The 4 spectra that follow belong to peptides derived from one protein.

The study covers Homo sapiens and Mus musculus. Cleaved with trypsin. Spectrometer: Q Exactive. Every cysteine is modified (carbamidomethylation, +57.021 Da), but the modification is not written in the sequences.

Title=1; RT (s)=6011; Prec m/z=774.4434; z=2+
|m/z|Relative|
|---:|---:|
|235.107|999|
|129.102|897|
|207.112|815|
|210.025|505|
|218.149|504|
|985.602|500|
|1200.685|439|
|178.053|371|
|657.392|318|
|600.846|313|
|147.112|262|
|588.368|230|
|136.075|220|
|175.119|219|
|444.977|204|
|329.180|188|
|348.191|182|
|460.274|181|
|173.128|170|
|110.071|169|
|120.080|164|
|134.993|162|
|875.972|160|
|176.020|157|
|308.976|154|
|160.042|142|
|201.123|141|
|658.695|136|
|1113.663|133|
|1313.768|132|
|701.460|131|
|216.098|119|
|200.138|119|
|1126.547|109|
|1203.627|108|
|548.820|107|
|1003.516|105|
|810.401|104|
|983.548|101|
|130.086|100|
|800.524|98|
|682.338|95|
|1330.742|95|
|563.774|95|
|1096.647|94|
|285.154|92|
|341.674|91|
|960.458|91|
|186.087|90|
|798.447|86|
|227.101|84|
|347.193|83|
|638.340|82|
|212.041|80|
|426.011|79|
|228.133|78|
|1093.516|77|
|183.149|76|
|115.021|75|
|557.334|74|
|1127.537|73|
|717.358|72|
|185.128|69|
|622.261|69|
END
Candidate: SFLSQGQVLKLEAK (99%)
Labelled peaks: 147.11: y1, 218.15: y2, 347.19: y3, 460.27: y4, 588.37: y5, 701.46: y6, 800.52: y7, 985.60: y9, 1113.66: y10, 557.33: y10 2+, 1200.69: y11, 600.85: y11 2+, 1313.77: y12, 657.39: y12 2+, 235.11: b2, 348.19: b3, 1330.74: b12, 129.10: y1-H2O, 130.09: y1-NH3, 200.14: y2-H2O, 201.12: y2-NH3, 329.18: y3-H2O, 1096.65: y10-NH3, 548.82: y10-NH3 2+, 207.11: a2, 186.09: int(QG), 216.10: int(SQ), 228.13: int(QV), 285.15: int(GQV), 120.08: immonium F

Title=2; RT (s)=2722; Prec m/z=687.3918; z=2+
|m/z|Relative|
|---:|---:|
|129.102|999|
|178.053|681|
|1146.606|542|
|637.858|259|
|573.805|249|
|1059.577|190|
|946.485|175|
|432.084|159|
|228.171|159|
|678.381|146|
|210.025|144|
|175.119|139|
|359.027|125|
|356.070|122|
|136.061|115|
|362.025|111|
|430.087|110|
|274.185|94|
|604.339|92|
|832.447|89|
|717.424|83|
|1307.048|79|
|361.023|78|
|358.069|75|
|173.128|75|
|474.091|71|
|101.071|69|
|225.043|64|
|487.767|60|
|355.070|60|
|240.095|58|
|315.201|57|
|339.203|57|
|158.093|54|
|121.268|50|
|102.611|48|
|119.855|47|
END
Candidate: VKSLNDITAKER (99%)
Labelled peaks: 175.12: y1, 604.34: y5, 717.42: y6, 832.45: y7, 946.49: y8, 1059.58: y9, 1146.61: y10, 573.81: y10 2+, 637.86: y11 2+, 228.17: b2, 315.20: b3, 158.09: y1-NH3, 678.38: prec-H2O 2+

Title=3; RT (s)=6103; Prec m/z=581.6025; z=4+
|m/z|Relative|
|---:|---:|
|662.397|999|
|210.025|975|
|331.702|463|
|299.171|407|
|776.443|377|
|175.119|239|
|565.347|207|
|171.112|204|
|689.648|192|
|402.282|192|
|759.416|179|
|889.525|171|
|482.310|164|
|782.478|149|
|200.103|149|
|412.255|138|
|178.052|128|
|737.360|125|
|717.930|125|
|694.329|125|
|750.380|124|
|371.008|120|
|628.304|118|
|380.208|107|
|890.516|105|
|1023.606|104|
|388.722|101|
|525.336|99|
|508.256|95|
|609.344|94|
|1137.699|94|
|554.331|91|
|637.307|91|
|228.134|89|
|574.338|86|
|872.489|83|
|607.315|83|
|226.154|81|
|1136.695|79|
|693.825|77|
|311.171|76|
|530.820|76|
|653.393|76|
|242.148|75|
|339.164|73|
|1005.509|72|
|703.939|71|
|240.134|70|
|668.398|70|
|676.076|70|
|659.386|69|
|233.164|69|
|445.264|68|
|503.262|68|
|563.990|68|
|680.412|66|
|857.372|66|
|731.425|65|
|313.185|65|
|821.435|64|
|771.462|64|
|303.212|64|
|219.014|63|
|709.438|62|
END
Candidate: VAQILKEPKVAASVLNPYVKR (99%)
Labelled peaks: 175.12: y1, 303.21: y2, 402.28: y3, 565.35: y4, 662.40: y5, 331.70: y5 2+, 776.44: y6, 388.72: y6 2+, 889.53: y7, 445.26: y7 2+, 609.34: y11 2+, 771.46: y14 2+, 171.11: b2, 299.17: b3, 412.26: b4, 525.34: b5, 782.48: b7, 668.40: b13 2+, 717.93: b14 2+, 759.42: y6-NH3, 380.21: y6-NH3 2+, 872.49: y7-NH3, 659.39: b13-H2O 2+, 200.10: int(AQ), 226.15: int(PK), 228.13: int(LN), 242.15: int(QI), 313.19: int(AQI), 554.33: int(PKVAAS)

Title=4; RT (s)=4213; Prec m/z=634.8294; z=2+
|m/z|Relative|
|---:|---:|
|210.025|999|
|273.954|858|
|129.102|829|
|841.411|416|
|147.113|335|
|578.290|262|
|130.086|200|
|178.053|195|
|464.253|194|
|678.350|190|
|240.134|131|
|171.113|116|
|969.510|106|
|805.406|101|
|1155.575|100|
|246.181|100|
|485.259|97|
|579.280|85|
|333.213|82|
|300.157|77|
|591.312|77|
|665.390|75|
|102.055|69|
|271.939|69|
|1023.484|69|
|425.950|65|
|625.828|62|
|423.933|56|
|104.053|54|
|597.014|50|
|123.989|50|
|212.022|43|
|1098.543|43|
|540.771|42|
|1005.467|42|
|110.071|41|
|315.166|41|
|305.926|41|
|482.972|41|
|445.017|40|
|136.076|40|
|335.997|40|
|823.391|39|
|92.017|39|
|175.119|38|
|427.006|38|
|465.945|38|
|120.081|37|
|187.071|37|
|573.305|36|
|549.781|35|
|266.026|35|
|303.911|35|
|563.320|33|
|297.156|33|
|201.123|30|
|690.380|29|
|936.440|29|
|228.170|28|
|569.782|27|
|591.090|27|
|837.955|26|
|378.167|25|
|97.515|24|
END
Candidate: IGEKYVDMSVK (99%)
Labelled peaks: 147.11: y1, 246.18: y2, 333.21: y3, 464.25: y4, 579.28: y5, 678.35: y6, 841.41: y7, 969.51: y8, 485.26: y8 2+, 1098.54: y9, 549.78: y9 2+, 1155.58: y10, 578.29: y10 2+, 171.11: b2, 300.16: b3, 591.31: b5, 690.38: b6, 805.41: b7, 936.44: b8, 1023.48: b9, 129.10: y1-H2O, 130.09: y1-NH3, 228.17: y2-H2O, 823.39: y7-H2O, 540.77: y9-H2O 2+, 569.78: y10-NH3 2+, 573.31: b5-H2O, 1005.47: b9-H2O, 563.32: a5, 625.83: prec-H2O 2+, 187.07: int(GE), 297.16: int(GEK-H2O), 315.17: int(GEK), 378.17: int(YVD), 102.06: immonium E, 104.05: immonium M, 136.08: immonium Y

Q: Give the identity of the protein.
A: ATP synthase peripheral stalk subunit OSCP, mitochondrial (ATP5PO, P48047, Homo sapiens).

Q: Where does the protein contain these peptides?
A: VAQILKEPKVAASVLNPYVKR (65-85), VKSLNDITAKER (89-100), SFLSQGQVLKLEAK (163-176), IGEKYVDMSVK (189-199).

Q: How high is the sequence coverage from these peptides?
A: The protein has 213 residues and they cover 58 of them (27%).